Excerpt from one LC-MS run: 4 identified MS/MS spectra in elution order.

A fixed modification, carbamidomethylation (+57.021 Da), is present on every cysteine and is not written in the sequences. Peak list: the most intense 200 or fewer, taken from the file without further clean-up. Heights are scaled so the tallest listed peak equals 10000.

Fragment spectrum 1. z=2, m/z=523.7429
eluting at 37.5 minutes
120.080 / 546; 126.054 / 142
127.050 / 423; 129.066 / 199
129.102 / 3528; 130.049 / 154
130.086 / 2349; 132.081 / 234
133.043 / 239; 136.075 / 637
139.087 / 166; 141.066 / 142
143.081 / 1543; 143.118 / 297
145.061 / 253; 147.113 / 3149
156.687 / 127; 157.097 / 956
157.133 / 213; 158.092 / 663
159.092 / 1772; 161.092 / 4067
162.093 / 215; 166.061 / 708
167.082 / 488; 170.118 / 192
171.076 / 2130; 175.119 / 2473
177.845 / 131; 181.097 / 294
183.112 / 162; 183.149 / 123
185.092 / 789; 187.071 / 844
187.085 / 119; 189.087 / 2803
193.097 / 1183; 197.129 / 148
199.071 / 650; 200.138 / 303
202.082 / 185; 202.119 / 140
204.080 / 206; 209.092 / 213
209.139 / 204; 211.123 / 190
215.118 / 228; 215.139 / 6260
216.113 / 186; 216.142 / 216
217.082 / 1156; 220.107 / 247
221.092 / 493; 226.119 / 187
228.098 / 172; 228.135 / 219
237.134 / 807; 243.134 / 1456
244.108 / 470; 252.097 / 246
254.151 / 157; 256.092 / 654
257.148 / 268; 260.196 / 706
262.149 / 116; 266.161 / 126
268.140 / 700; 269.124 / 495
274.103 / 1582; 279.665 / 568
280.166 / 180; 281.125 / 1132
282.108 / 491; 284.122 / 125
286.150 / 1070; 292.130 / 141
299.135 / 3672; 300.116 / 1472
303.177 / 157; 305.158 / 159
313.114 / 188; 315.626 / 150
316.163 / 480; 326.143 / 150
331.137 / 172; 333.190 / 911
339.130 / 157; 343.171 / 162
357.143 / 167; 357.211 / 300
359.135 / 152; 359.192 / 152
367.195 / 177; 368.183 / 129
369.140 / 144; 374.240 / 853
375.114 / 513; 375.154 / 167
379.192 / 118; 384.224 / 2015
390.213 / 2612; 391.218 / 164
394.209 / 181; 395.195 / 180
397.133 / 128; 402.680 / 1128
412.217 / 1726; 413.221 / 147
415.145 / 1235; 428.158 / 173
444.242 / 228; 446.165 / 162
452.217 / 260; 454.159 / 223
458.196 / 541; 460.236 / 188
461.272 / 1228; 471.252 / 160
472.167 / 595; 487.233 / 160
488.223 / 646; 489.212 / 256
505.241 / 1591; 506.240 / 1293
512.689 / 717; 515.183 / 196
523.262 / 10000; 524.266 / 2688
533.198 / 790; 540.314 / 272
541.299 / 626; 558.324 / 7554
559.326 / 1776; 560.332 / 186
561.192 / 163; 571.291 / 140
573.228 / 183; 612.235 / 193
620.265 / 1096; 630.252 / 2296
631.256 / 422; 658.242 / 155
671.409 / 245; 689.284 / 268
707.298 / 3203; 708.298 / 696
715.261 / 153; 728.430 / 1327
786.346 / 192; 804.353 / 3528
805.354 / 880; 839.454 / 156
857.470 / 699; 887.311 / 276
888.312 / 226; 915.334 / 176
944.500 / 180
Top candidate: IEPSDDGWK
Confidence: very strong, 99%
Other contenders: none
Modified residues: none
Molecular formula: C46H67N11O17
Theoretical neutral mass: 1045.4716 Da
Error: -0.4 ppm
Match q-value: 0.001
Species: Treponema denticola
Peak labels:
215.139	a2
129.102	y1-H2O
804.353	y7
707.298	y6
147.113	y1
390.213	y3
130.086	y1-NH3
159.092	imm W
505.241	y4
300.116	PSD internal
243.134	b2
415.145	PSDD internal
402.680	y7++
620.265	y5
333.190	y2
805.354	y7 13C
708.298	y6 13C
472.167	PSDDG internal
458.196	y8-H2O++
375.114	SDDG internal
282.108	PSD-H2O internal
316.163	y2-NH3
689.284	y6-H2O
216.142	a2 13C
786.346	y7-H2O
391.218	y3 13C
487.233	y4-H2O
658.242	PSDDGW internal
359.135	DGW internal

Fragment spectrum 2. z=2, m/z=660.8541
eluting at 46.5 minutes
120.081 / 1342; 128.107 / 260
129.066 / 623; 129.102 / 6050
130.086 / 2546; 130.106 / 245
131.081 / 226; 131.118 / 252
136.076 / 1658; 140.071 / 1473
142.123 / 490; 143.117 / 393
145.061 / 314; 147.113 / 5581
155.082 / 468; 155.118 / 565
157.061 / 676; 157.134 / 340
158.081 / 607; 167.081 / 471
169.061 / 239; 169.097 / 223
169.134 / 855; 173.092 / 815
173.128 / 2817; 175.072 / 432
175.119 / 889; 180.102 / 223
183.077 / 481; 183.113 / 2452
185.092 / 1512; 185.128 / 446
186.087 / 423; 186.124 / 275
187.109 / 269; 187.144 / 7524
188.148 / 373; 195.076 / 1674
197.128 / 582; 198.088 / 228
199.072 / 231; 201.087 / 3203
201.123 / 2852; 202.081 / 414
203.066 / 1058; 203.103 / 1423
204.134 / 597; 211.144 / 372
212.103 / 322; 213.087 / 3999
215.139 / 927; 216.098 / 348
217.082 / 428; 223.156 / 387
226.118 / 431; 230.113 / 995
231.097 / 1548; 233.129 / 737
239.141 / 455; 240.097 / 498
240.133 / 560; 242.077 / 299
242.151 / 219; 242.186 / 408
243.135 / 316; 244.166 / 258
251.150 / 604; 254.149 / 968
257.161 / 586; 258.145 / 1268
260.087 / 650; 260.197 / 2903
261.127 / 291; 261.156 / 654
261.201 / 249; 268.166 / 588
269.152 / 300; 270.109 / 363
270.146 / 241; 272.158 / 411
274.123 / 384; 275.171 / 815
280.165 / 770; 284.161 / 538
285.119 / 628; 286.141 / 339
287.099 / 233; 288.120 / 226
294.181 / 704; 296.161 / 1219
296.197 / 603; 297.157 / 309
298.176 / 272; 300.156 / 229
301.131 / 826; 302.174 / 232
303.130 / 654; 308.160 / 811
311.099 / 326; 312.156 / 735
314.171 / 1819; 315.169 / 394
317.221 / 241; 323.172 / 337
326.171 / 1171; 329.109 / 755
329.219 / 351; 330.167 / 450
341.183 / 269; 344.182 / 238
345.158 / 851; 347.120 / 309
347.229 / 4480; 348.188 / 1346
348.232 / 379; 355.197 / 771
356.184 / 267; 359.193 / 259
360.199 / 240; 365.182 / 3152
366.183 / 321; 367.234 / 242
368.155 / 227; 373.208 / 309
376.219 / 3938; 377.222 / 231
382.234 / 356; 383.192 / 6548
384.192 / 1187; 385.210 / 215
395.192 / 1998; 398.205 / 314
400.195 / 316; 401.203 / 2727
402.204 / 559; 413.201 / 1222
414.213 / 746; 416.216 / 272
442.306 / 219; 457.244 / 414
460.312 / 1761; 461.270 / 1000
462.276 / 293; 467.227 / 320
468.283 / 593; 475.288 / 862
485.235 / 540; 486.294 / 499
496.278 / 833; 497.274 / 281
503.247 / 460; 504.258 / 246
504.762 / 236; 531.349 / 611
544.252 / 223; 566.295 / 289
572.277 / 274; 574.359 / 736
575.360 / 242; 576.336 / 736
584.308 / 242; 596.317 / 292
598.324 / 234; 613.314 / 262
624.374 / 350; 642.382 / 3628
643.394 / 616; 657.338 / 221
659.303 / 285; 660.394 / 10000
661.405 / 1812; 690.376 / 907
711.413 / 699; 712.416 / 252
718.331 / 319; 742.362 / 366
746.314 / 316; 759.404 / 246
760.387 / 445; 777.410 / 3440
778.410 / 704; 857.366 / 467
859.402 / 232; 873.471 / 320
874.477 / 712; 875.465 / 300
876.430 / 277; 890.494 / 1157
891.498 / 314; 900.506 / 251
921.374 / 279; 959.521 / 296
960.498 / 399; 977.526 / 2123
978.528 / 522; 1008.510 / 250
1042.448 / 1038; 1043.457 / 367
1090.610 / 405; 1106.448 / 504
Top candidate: ETLSLSNTVTQK
Confidence: very strong, 99%
Other contenders: none
Modified residues: none
Molecular formula: C55H97N15O22
Theoretical neutral mass: 1319.6933 Da
Error: +0.3 ppm
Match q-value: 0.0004
Species: Treponema denticola
Peak labels:
129.102	y1-H2O
147.113	y1
213.087	b2-H2O
376.219	y3
777.410	y7
130.086	y1-NH3
977.526	y9
231.097	b2
203.103	a2
258.145	y2-NH3
413.201	b4-H2O
326.171	b3-H2O
890.494	y8
690.376	y6
475.288	y4
275.171	y2
576.336	y5
778.410	y7 13C
303.130	SNT internal
285.119	SNT-H2O internal
257.161	y2-H2O
284.161	TLS-H2O internal
978.528	y9 13C
760.387	y7-NH3
1090.610	y10
960.498	y9-NH3
315.169	LSN internal
873.471	y8-NH3
891.498	y8 13C
297.157	LSN-H2O internal
959.521	y9-H2O
416.216	LSNT internal
613.314	b6-H2O
359.193	y3-NH3
759.404	y7-H2O
130.106	y1-H2O 13C
344.182	b3
302.174	TLS internal
377.222	y3 13C

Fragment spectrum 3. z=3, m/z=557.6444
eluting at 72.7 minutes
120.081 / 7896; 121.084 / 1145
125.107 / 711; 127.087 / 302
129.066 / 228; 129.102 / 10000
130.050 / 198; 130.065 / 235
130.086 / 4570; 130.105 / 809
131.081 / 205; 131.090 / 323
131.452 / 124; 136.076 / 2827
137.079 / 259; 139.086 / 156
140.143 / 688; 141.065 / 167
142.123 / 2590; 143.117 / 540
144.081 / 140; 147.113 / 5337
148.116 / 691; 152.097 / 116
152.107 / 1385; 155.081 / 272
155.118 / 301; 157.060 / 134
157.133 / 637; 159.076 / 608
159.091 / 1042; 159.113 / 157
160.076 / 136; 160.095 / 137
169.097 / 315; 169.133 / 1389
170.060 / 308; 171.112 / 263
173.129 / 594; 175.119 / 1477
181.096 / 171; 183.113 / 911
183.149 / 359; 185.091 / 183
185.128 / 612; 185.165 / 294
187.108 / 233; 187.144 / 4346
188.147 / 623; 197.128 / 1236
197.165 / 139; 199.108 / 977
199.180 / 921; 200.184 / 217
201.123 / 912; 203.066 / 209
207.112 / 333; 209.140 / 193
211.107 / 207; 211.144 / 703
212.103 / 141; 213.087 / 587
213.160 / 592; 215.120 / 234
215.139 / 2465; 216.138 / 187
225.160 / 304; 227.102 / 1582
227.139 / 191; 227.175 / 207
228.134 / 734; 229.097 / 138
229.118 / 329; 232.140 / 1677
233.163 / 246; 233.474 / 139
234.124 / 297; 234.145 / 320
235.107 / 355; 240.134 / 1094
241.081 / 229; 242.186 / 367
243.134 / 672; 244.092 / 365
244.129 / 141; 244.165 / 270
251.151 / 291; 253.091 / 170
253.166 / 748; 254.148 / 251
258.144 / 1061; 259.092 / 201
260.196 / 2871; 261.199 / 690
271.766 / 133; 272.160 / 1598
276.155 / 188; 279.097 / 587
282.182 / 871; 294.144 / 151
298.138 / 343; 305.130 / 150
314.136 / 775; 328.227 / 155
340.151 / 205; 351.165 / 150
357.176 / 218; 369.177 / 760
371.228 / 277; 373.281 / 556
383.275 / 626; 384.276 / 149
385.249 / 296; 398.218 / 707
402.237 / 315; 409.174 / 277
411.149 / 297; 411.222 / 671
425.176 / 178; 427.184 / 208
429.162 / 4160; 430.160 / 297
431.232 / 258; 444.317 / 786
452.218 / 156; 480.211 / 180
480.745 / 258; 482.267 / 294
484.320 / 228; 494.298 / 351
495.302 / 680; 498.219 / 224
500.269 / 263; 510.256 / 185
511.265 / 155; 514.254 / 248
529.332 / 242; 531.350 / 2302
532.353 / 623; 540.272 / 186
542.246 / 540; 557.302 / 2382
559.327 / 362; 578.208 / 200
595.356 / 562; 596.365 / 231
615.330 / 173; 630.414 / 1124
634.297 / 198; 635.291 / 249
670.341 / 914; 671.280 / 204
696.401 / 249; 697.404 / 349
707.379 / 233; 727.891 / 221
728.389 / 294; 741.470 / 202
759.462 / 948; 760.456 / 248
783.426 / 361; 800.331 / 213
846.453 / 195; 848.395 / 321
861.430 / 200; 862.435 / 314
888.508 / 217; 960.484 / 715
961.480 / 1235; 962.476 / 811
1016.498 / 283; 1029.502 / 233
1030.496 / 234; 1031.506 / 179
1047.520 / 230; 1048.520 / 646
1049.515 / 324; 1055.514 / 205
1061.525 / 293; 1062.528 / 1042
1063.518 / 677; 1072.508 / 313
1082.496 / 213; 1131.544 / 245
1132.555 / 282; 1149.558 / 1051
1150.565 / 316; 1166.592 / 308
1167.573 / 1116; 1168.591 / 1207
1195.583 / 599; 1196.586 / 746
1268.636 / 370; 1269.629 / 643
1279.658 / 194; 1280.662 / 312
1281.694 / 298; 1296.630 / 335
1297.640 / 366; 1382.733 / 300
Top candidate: LKPESDLEEVSALIK
Confidence: very strong, 99%
Other contenders: none
Modified residues: none
Molecular formula: C74H127N17O26
Theoretical neutral mass: 1669.9138 Da
Error: -1.5 ppm
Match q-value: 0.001
Species: Treponema denticola
Peak labels:
129.102	y1-H2O
147.113	y1
130.086	y1-NH3
187.144	y3++
429.162	PESD internal
260.196	y2
531.350	y5
272.160	SAL internal
630.414	y6
240.134	VSA-H2O internal
258.144	VSA internal
759.462	y7
670.341	b6
444.317	y4
314.136	PES internal
148.116	y1 13C
261.199	y2 13C
532.353	y5 13C
373.281	y3
542.246	PESDL internal
242.186	b2
783.426	b7
131.090	y1-NH3 13C
225.160	b2-NH3
371.228	y7-H2O++
254.148	SAL-H2O internal
888.508	y8

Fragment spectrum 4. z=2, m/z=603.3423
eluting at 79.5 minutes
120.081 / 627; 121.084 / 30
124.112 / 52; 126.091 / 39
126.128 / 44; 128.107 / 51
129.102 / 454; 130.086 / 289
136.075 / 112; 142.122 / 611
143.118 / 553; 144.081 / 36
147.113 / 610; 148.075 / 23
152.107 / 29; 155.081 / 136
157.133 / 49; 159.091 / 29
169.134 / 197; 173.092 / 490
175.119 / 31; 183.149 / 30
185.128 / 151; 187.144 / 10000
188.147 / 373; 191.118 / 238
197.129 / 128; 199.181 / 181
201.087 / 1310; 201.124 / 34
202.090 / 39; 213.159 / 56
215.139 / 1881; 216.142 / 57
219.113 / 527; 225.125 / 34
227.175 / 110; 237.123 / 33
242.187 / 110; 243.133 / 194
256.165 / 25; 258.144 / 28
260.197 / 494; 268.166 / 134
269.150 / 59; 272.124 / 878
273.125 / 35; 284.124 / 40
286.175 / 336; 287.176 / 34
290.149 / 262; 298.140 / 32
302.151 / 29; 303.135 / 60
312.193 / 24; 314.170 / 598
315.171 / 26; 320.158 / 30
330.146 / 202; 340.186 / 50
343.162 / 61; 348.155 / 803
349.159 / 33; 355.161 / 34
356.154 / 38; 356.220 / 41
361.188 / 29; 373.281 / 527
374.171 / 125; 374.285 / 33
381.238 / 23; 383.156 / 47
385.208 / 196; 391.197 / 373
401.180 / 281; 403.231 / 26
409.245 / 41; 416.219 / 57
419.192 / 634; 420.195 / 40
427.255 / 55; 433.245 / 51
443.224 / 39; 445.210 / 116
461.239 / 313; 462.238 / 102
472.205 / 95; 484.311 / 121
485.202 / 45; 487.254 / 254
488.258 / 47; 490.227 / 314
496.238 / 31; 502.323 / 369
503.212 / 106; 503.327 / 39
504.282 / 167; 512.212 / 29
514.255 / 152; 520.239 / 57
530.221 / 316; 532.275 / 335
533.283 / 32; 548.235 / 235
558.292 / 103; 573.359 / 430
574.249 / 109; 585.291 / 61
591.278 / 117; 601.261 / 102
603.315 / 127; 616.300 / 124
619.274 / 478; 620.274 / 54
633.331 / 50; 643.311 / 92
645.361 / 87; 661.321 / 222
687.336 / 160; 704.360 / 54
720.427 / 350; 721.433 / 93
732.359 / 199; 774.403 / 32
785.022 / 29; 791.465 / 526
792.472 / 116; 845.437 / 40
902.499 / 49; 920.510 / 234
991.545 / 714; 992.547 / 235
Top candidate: TIAEAFAELLK
Confidence: very strong, 99%
Other contenders: none
Modified residues: none
Molecular formula: C56H92N12O17
Theoretical neutral mass: 1204.6703 Da
Error: -0.2 ppm
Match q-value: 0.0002
Species: Treponema denticola
Peak labels:
187.144	a2
215.139	b2
201.087	AE internal
272.124	AEA internal
348.155	EAF internal
991.545	y9
419.192	AEAF internal
120.081	imm F
147.113	y1
314.170	IAE internal
219.113	AF internal
373.281	y3
791.465	y7
260.197	y2
173.092	AE-CO internal
129.102	y1-H2O
573.359	y5
188.147	a2 13C
502.323	y4
720.427	y6
286.175	b3
461.239	FAEL internal
130.086	y1-NH3
290.149	AFA internal
191.118	AF-CO internal
992.547	y9 13C
920.510	y8
330.146	EAF-H2O internal
385.208	IAEA internal
243.133	EL internal
199.181	LL-CO internal
185.128	IA internal
268.166	b3-H2O
197.129	b2-H2O
484.311	y4-H2O
792.472	y7 13C
227.175	LL internal
242.187	y2-H2O
462.238	FAEL internal 13C
721.433	y6 13C
216.142	b2 13C
427.255	AELL internal
704.360	b7
157.133	IA-CO internal
902.499	y8-H2O
356.220	ELL internal
420.195	AEAF internal 13C
503.327	y4 13C
202.090	AE internal 13C
273.125	AEA internal 13C
287.176	b3 13C
225.125	EL-H2O internal
349.159	EAF internal 13C
374.285	y3 13C
121.084	imm F 13C
315.171	IAE internal 13C

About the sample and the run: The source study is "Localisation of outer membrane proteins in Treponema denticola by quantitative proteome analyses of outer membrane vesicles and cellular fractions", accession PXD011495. In terms of species, the sample is from Treponema denticola ATCC 35405. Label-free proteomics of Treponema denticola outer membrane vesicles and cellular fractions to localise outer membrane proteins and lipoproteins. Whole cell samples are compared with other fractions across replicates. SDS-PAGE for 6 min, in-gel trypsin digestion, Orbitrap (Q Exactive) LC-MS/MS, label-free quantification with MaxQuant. Conditions of this sample: strain: ATCC 35405. Digestion of the proteins employed trypsin. Acquisition instrument: Q Exactive.